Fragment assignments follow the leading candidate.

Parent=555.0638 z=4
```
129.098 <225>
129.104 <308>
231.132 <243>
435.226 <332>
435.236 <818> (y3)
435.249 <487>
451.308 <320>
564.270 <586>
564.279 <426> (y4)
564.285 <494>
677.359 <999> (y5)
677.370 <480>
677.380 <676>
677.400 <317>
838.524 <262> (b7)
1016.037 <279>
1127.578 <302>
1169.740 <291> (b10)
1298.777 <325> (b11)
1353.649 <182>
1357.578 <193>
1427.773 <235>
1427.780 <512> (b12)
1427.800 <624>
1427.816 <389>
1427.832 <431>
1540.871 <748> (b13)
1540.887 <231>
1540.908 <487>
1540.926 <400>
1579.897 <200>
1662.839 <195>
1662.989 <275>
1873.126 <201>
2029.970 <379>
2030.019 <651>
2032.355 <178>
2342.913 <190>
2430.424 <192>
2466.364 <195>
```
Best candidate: KPKKENIIAFEEIIEPYR, very likely
Modifications: none; Formula: C103H165N25O29; Mass error: +2.5 ppm; Intensity explained: 29%; Bonds covered: 7 of 17; Protein match: Solute carrier family 12 member 2 (SLC12A2, P55011); Location: 1095-1112; Taxon: Homo sapiens

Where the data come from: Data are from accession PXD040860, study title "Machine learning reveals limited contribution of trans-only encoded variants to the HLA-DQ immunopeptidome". Organism: Homo sapiens. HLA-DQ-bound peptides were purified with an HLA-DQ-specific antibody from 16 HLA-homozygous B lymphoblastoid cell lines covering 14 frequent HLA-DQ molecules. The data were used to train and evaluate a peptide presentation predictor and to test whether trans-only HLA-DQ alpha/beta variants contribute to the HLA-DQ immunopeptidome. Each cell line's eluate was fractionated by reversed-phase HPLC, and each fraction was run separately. Conditions of this sample: run type: fraction series; strain: IHW09023; material: HLA-homozygous B lymphoblastoid cells; medium: RPMI with 15% fetal bovine serum and sodium pyruvate; extract: HLA-DQ-bound peptides (SPVL3 antibody affinity eluate); fraction: RP-HPLC fraction 24. No protease step here; the peptides were measured undigested. Acquisition instrument: TripleTOF 5600.